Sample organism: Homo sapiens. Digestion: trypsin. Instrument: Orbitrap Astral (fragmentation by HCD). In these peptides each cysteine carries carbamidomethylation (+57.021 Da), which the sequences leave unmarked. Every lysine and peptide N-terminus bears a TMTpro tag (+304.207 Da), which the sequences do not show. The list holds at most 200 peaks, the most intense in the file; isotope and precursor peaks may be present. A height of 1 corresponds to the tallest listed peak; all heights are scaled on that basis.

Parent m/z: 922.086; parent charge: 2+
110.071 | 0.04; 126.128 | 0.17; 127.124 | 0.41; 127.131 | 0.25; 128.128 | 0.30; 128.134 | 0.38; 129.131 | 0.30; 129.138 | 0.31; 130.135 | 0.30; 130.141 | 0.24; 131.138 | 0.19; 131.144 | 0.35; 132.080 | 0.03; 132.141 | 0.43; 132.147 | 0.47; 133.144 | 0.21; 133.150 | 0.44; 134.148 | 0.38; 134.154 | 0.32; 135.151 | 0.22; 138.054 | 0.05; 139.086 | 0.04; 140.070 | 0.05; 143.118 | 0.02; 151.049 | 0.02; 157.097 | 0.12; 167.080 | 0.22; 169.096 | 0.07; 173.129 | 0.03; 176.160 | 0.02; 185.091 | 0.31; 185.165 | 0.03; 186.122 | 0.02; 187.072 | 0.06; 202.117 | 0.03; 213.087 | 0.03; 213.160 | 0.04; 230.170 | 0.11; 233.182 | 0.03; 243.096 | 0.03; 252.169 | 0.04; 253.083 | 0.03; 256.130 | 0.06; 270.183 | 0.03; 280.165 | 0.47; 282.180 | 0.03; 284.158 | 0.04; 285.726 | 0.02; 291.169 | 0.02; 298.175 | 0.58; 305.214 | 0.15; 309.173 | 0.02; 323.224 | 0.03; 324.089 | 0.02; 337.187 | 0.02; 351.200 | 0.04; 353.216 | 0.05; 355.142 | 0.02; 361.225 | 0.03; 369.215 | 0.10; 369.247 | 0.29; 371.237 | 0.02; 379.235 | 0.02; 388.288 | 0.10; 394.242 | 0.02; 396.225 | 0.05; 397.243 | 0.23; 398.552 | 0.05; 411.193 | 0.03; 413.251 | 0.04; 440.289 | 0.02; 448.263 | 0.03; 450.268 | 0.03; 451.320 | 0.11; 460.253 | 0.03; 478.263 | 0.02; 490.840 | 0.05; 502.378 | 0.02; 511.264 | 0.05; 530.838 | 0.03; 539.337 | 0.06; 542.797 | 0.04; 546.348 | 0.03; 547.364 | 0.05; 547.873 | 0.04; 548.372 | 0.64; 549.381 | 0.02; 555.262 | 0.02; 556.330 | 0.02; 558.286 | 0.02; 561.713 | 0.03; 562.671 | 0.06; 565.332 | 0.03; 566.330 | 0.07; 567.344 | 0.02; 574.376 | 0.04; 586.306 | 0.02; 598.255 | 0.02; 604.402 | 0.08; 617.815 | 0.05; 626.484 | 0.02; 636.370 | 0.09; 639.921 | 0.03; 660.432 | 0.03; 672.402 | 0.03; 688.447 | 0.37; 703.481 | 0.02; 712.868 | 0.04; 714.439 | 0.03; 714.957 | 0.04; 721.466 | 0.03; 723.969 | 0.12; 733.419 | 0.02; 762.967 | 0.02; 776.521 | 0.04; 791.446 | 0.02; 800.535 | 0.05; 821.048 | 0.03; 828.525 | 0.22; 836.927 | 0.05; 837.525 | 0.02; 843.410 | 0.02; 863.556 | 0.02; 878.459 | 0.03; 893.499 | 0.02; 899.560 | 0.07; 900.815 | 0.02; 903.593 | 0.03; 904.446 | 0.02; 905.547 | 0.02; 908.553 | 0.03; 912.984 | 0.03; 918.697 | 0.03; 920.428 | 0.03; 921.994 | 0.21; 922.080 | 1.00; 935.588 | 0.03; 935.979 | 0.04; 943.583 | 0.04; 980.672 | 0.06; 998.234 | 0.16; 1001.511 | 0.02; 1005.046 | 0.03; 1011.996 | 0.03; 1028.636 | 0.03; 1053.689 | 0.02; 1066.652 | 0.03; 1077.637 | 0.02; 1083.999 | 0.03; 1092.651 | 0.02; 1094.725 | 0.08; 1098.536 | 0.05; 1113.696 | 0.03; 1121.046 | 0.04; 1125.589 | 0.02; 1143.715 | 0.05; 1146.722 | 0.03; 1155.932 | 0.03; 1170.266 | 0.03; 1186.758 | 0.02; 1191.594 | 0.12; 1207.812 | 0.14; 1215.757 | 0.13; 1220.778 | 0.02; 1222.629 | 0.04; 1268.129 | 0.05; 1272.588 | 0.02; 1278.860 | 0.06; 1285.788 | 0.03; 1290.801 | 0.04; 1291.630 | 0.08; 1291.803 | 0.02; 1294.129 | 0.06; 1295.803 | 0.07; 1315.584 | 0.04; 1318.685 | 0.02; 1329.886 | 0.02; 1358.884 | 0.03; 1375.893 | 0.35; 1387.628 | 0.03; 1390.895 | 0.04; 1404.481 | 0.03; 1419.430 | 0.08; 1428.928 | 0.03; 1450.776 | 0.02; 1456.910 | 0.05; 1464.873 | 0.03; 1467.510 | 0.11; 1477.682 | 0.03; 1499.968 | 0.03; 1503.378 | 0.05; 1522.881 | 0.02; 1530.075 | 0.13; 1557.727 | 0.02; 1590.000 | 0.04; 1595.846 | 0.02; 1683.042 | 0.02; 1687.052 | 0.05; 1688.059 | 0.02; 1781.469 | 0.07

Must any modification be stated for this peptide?
No modification to report.

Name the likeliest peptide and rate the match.
1. MSLLNKPK: highly likely, 95%

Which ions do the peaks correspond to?
451.320 (y1), 548.372 (y2), 980.672 (y3), 1094.725 (y4), 1207.812 (y5), 604.402 (y5++), 636.370 (b3), 1295.803 (b6), 1390.895 (y7-NH3), 922.080 (prec++), 305.214 (tag ion), 126.128 (tag reporter), 127.124 (tag reporter), 127.131 (tag reporter), 128.128 (tag reporter), 128.134 (tag reporter), 129.131 (tag reporter), 129.138 (tag reporter), 130.135 (tag reporter), 130.141 (tag reporter), 131.138 (tag reporter), 131.144 (tag reporter), 132.141 (tag reporter), 132.147 (tag reporter), 133.144 (tag reporter), 133.150 (tag reporter), 134.148 (tag reporter), 134.154 (tag reporter), 135.151 (tag reporter), 549.381 (y2 13C)

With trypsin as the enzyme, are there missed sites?
None present.

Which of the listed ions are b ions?
b3 and b6.

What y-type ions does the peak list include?
y1, y2, y3, y4 and y5.